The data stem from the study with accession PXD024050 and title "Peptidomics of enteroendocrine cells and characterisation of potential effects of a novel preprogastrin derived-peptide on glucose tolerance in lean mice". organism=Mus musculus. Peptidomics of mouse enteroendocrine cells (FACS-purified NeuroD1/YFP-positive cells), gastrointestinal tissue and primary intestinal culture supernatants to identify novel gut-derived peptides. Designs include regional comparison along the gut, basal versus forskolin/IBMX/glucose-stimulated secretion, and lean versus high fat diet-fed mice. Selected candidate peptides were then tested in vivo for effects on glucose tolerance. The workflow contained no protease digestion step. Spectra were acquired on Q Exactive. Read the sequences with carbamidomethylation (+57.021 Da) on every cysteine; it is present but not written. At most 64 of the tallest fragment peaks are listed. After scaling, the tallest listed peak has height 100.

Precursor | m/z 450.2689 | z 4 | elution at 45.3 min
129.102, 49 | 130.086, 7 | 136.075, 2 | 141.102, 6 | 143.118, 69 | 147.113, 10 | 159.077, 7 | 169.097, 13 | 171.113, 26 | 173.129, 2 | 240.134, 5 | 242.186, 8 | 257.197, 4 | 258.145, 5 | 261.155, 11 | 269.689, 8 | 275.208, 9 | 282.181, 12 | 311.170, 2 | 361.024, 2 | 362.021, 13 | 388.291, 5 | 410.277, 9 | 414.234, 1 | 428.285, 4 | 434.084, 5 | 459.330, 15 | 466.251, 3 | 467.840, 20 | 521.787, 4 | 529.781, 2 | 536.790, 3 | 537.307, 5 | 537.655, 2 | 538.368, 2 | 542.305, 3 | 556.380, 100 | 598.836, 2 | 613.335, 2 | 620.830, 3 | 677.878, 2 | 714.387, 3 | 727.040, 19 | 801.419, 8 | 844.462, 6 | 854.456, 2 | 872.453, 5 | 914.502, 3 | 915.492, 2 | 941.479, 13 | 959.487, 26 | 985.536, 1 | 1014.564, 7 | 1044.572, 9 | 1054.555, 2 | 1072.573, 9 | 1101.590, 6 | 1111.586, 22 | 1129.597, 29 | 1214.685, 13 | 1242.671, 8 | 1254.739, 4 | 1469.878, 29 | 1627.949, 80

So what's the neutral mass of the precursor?
That works out to 1797.046 Da: (m/z − 1.00728) × 4.

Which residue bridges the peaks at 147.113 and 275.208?
It works out to 128.095, which fits lysine (K) (residue mass 128.095).

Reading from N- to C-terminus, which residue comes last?
Lysine, written K.

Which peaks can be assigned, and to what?
y1: 147.113
y2: 275.208
y3: 388.291
y4: 459.330
y5: 556.380
y8^2+: 428.285
y12: 1254.739
y14: 1469.878
y16: 1627.949
b2: 171.113
b3: 258.145
b11^2+: 521.787
b12: 1129.597
b13: 1242.671
y1-H2O: 129.102
y1-NH3: 130.086
y2-H2O: 257.197
b3-H2O: 240.134
b4-H2O: 311.170
b12-H2O: 1111.586
b13-NH3^2+: 613.335
a2: 143.118
a13: 1214.685
internal PA-CO: 141.102
internal SA: 159.077
internal PA: 169.097
internal LK: 242.186
internal LPA: 282.181
internal PALK: 410.277

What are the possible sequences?
AVSASKERGGVSLPALKK [99%]